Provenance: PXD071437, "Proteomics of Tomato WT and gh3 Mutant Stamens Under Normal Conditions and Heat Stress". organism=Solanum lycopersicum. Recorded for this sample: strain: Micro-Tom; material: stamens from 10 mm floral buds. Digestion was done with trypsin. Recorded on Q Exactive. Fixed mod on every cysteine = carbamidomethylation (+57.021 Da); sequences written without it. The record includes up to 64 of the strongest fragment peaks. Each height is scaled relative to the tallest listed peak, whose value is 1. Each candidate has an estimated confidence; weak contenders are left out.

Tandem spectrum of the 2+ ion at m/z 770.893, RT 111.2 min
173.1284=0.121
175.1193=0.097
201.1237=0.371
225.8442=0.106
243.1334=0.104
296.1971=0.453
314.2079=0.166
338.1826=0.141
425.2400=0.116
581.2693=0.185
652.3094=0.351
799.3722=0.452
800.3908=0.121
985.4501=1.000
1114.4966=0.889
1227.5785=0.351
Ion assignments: 173.13 = a2 | 175.12 = y1 | 201.12 = b2 | 243.13 = LE internal | 296.20 = b3-H2O | 314.21 = b3 | 338.18 = y2 | 581.27 = y4 | 652.31 = y5 | 799.37 = y6 | 985.45 = y7 | 1114.50 = y8 | 1227.58 = y9
Interpretation: LSLLEWFANEYR (very strong)
Modifications: none; Elemental formula: C73H105N17O20; Calculated mass: 1539.7722 Da; Backbone bonds with an ion: 9 of 11; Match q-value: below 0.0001